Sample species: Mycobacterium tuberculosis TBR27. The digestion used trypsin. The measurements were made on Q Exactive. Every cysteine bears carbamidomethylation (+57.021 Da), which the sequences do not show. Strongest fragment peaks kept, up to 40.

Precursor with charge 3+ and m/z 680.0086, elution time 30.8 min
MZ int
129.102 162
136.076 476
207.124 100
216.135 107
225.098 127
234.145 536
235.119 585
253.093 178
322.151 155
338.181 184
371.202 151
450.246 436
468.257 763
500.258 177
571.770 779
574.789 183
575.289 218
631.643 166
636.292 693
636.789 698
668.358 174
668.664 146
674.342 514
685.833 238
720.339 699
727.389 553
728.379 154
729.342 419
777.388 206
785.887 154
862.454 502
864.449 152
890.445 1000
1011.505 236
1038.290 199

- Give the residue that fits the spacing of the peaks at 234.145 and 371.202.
  With a residue mass of 137.059, histidine (H) matches the gap of 137.057.

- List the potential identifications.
  LRNANSAYHDEVSLPHSK
How sure: high

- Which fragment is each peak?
  129.102 = y1-H2O, 136.076 = Imm-Y, 207.124 = int. PH-CO, 216.135 = y2-H2O, 225.098 = int. HS, 234.145 = y2, 235.119 = int. PH, 253.093 = int. HD, 322.151 = int. PHS, 371.202 = y3, 450.246 = y4-H2O, 468.257 = y4, 571.770 = b10 2+, 574.789 = y10 2+, 575.289 = y10 2+ isotope, 636.292 = b11 2+, 636.789 = b11 2+ isotope, 674.342 = parent-NH3 3+, 685.833 = b12 2+, 720.339 = b13-H2O 2+, 727.389 = b7, 729.342 = b13 2+, 785.887 = b14 2+, 862.454 = a8, 890.445 = b8, 1011.505 = y9

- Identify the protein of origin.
  Small ribosomal subunit protein uS8 (rpsH, P9WH27), residues 14 to 31.